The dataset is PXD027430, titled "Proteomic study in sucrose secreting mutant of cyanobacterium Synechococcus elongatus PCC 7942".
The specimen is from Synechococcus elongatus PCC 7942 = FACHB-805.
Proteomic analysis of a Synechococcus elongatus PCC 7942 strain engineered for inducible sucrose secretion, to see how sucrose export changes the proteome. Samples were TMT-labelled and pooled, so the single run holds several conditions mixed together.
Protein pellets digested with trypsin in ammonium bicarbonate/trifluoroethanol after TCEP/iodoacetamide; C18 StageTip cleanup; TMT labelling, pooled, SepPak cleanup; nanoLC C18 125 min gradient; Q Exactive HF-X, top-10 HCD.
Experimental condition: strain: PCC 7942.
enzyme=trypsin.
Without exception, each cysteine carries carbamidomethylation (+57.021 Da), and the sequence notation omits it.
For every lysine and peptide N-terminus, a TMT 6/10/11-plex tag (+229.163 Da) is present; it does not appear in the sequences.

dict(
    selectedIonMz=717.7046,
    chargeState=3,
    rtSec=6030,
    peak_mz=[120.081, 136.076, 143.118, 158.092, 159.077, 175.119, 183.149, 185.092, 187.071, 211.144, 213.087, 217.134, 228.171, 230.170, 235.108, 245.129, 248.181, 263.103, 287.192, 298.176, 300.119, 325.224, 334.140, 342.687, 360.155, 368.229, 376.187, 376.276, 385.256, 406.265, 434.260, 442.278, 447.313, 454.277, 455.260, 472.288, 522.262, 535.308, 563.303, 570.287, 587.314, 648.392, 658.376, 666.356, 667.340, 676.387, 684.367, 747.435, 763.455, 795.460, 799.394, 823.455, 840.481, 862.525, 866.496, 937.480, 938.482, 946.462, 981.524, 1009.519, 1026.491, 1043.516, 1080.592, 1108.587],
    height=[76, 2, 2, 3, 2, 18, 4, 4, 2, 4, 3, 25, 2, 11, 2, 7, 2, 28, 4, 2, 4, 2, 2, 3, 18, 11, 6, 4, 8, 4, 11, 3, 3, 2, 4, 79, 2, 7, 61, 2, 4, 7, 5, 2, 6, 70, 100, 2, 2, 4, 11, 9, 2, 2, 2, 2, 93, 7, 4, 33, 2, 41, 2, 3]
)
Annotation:
y1	175.119
y3	385.256
y4	472.288
y5	587.314
y6	684.367
y6^2	342.687
y7	799.394
y8	946.462
y9	1043.516
y9^2	522.262
b1	287.192
b2	434.260
b3	563.303
b4	676.387
b5	823.455
b6	938.482
b7	1009.519
b8	1108.587
y1-17	158.092
y3-17	368.229
y4-18	454.277
y4-17	455.260
y5-17	570.287
y6-18	666.356
y6-17	667.340
y9-17	1026.491
b4-18	658.376
a2	406.265
a3	535.308
a4	648.392
a5	795.460
a7	981.524
a8	1080.592
internal-DA-28	159.077
internal-PL-28	183.149
internal-SP	185.092
internal-DA	187.071
internal-PL	211.144
internal-DP	213.087
internal-PF-28	217.134
internal-FD-28	235.108
internal-PF	245.129
internal-FD	263.103
internal-SPL	298.176
internal-PDS	300.119
internal-FDA	334.140
internal-PFD	360.155
internal-LFD	376.187
immonium F	120.081
tag ion	230.170
Ranked matches:
1) GFELFDAVPFDPDSPLR (99%)
Mass error: +1.5 ppm
Observed mass: 2150.092 Da
Order not shown by the fragments: P15-L16